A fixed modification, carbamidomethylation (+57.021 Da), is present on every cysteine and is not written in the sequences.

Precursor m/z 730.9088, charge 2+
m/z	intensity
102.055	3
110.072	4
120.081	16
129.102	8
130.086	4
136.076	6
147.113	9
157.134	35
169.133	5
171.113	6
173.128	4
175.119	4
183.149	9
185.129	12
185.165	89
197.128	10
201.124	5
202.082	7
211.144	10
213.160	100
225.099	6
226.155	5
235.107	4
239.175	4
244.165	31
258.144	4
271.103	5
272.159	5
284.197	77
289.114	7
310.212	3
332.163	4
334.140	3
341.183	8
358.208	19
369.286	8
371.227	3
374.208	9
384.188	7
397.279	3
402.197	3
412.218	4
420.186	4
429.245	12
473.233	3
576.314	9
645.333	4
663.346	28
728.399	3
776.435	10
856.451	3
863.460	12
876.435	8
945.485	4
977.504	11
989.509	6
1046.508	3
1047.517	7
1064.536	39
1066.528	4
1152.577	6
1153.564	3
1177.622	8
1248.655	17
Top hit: LVAISNSISFANPK
Est. probability: 0.99
Theoretical neutral mass: 1459.8035 Da
Precursor mass error: -0.3 ppm
Matched intensity: 83%
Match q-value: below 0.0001
Observed mass: 1459.803 Da
Labelled peaks:
y(1)	147.113
y(2)	244.165
y(3)	358.208
y(4)	429.245
y(5)	576.314
y(6)	663.346
y(7)	776.435
y(8)	863.460
y(9)	977.504
y(10)	1064.536
y(11)	1177.622
y(12)	1248.655
b(2)	213.160
b(3)	284.197
b(4)	397.279
y(1)-H2O	129.102
y(1)-NH3	130.086
y(2)-H2O	226.155
y(3)-NH3	341.183
y(4)-NH3	412.218
y(6)-H2O	645.333
y(10)-NH3	1047.517
a(2)	185.165
a(4)	369.286
internal AI-CO	157.134
internal VA	171.113
internal IS-CO	173.128
internal AI	185.129
internal IS	201.124
internal SN	202.082
internal SF	235.107
internal SNS-H2O	271.103
internal AIS	272.159
internal SNS	289.114
internal VAIS	371.227
internal ISNS	402.197
internal SFAN	420.186
Imm-F	120.081
Likely interfering peptide: VPLYIGSVEEVEK (2+), giving b(2) 197.128, b(3) 310.212, y(8) 876.435, y(9) 989.509, y(10) 1152.577

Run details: The sample under study is from Glycine max. Sample details: material: leaf; setting: growth chamber, vermiculite; time: 28 days after planting. Digestion was done with trypsin. Instrument | Q Exactive HF.